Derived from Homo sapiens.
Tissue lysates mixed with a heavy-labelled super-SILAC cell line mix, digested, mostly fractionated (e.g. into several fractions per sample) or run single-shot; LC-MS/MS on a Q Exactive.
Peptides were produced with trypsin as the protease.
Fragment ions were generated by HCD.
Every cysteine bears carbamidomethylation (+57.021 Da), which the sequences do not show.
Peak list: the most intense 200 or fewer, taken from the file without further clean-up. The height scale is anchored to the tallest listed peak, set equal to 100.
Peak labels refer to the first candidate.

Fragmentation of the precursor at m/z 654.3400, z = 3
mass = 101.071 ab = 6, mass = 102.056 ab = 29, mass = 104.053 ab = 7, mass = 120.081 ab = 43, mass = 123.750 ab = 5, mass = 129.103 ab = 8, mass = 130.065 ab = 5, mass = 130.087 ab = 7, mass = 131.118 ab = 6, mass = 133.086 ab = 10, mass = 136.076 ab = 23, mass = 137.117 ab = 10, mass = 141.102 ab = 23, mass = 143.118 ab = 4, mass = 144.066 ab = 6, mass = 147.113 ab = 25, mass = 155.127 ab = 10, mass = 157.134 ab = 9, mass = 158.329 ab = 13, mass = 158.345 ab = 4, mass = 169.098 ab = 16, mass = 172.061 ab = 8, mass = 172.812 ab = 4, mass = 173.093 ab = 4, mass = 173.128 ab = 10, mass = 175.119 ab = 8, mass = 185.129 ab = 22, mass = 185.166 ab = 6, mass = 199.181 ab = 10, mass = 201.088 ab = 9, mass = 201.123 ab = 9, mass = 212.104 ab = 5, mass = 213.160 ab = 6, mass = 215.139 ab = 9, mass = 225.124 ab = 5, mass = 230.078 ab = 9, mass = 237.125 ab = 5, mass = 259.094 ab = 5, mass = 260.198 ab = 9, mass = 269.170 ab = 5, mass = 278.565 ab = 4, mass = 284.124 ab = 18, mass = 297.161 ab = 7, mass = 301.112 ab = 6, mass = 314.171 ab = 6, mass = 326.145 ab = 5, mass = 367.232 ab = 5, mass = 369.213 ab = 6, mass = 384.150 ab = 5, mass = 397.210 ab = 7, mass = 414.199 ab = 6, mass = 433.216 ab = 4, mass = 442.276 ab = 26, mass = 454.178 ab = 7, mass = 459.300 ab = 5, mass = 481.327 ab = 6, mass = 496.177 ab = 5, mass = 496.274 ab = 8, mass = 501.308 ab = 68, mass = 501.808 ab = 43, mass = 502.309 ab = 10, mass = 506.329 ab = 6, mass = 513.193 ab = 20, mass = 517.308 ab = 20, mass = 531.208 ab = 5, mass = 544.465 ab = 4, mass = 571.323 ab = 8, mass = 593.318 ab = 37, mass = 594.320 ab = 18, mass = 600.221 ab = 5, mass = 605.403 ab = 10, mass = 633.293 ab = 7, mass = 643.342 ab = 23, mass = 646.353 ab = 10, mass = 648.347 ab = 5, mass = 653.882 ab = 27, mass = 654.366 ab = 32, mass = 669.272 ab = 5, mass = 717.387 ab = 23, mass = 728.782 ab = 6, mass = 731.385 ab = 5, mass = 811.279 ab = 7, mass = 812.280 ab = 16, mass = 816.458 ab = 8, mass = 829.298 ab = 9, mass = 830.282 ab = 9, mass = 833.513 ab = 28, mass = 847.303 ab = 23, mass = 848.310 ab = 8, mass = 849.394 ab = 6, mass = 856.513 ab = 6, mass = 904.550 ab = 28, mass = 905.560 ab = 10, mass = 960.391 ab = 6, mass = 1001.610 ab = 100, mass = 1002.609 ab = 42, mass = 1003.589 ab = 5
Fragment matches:
147.113: y(1)
260.198: y(2)
506.329: y(4)
605.403: y(5)
833.513: y(7)
904.550: y(8)
1001.610: y(9)
501.308: y(9)++
531.208: b(5)
847.303: b(8)
960.391: b(9)
129.103: y(1)-H2O
130.087: y(1)-NH3
513.193: b(5)-H2O
600.221: b(6)-H2O
829.298: b(8)-H2O
830.282: b(8)-NH3
102.056: a(1)
141.102: internal PA-CO
169.098: internal PA
185.166: internal IV-CO
213.160: internal IV
230.078: internal NN(+0.98)
284.124: internal PAD
397.210: internal N(+0.98)IPA
459.300: internal IVFV
496.274: internal PADIV
643.342: internal PADIVF
101.071: immonium Q
120.081: immonium F
501.808: y(9)++ M+1
502.309: y(9)++ M+2
848.310: b(8) M+1
905.560: y(8) M+1
1002.609: y(9) M+1
Leading candidate: EGDQTSNN(+0.98)IPADIVFVLK
How sure: 60%
Other possibilities: EGDQTSN(+0.98)NIPADIVFVLK, 35%
Organism: Homo sapiens
Observed mass: 1959.998 Da